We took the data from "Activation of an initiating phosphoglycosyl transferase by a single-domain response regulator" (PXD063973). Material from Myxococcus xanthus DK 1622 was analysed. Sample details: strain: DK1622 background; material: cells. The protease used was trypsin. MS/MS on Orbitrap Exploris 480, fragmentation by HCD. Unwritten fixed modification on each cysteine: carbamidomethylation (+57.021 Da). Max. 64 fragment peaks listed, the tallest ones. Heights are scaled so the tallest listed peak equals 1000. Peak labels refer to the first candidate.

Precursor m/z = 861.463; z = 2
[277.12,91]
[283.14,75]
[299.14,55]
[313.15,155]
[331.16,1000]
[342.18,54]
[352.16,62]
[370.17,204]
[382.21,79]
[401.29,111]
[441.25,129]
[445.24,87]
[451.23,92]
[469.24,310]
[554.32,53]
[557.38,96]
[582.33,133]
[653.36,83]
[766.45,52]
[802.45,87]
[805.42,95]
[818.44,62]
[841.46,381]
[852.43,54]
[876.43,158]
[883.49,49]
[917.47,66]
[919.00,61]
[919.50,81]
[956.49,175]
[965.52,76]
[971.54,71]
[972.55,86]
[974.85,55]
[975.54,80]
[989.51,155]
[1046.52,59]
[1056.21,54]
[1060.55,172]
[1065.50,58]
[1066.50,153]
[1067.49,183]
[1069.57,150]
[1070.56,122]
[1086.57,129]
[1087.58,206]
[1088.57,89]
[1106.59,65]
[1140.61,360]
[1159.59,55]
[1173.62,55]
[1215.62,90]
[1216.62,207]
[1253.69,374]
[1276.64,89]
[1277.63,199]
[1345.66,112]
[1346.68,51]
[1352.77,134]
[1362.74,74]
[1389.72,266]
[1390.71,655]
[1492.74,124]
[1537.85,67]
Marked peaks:
m/z 283.14: int. PGGA
m/z 299.14: b4
m/z 342.18: a5
m/z 352.16: b5-18
m/z 370.17: b5
m/z 382.21: int. PGGAV
m/z 441.25: a6
m/z 445.24: y4
m/z 451.23: b6-18
m/z 469.24: b6
m/z 582.33: b7
m/z 653.36: b8
m/z 766.45: b9
m/z 841.46: y7
m/z 956.49: y8
m/z 1069.57: y9
m/z 1140.61: y10
m/z 1253.69: y11
m/z 1352.77: y12
m/z 1537.85: y15
Likeliest peptide: SPGGAVIAIDPWLSNPK
Match probability: 0.99
Other contenders: n/a
PTMs: none
Formula: C79H124N20O23
Cleavages seen: 9 of 16
Species: Myxococcus xanthus